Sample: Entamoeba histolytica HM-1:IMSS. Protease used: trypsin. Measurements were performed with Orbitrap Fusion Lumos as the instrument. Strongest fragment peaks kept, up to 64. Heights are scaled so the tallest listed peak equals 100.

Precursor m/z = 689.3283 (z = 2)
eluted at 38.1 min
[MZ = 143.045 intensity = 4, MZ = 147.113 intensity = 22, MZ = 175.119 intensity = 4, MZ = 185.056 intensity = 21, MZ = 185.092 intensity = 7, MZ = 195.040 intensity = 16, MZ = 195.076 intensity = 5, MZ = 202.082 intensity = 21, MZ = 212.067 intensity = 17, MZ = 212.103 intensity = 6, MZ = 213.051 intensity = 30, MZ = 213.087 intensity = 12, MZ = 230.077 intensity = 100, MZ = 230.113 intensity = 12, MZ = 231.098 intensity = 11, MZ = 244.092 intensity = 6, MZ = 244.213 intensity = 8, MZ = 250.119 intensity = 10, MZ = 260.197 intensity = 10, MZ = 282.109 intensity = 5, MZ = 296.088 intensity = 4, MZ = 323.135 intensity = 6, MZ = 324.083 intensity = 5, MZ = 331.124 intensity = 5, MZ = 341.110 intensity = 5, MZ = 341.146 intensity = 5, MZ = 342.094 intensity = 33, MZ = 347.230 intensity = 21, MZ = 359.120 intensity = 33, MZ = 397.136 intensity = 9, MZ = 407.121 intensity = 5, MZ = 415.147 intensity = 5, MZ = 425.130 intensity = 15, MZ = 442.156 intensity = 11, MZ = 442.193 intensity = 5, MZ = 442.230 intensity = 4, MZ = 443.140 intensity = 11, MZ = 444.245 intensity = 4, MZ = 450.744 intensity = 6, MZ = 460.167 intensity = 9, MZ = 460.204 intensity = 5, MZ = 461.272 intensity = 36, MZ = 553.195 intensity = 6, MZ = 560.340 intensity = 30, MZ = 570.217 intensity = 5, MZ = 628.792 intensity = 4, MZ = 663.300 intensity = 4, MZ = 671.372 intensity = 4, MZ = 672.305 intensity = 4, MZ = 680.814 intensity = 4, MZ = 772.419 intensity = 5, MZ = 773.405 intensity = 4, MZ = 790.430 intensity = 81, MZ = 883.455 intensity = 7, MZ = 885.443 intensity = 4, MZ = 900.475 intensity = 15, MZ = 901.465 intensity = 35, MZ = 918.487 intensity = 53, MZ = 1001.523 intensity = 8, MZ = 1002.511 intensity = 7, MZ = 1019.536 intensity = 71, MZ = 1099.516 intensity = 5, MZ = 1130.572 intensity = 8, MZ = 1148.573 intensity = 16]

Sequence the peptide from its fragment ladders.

The precursor is at m/z 689.3283, its charge is 2+, and its neutral mass is 1376.642 Da.

Reading the y ions from the C-terminus, with water plus a proton (19.018) as the start:
y1 147.113: +128.095 = K
y2 260.197: +113.084 = L/I
y3 347.230: +87.033 = S
y4 461.272: +114.042 = N
y5 560.340: +99.068 = V
y7 790.430: +230.090 = a gap that fits E + T, or M + V (order open)
y8 918.487: +128.057 = Q
y9 1019.536: +101.049 = T
y10 1148.573: +129.037 = E
Step from the final y ion to the whole peptide (MH+): 229.08 = a gap that fits D + N (order open)

b series | from N-terminus | start H+ (1.007):
b2 230.077: +229.070 = a gap that fits D + N (order open)
b3 359.120: +129.043 = E
b4 460.167: +101.047 = T

Partial sequence: <229.070>ETQ<230.090>VNSLK. L = Leu or Ile.

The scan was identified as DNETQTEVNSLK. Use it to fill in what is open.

- DN: calculated 229.070, observed 229.070
- TE: calculated 230.090, observed 230.090
Its calculated mass is 1376.642 Da, and the precursor gives 1376.642.

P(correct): 99%
Peak labels:
147.11  y1
260.20  y2
347.23  y3
461.27  y4
560.34  y5
790.43  y7
918.49  y8
1019.54  y9
1148.57  y10
230.08  b2
359.12  b3
460.17  b4
444.25  y4-NH3
671.37  y6-H2O
772.42  y7-H2O
773.41  y7-NH3
900.48  y8-H2O
901.47  y8-NH3
450.74  y8-H2O²⁺
1001.52  y9-H2O
1002.51  y9-NH3
1130.57  y10-H2O
212.07  b2-H2O
213.05  b2-NH3
341.11  b3-H2O
342.09  b3-NH3
442.16  b4-H2O
443.14  b4-NH3
570.22  b5-H2O
202.08  a2
331.12  a3
680.81  p-NH3²⁺
212.10  TQ-H2O internal
213.09  ET-H2O internal
230.11  TQ internal
231.10  ET internal
244.09  NE internal
460.20  ETQT internal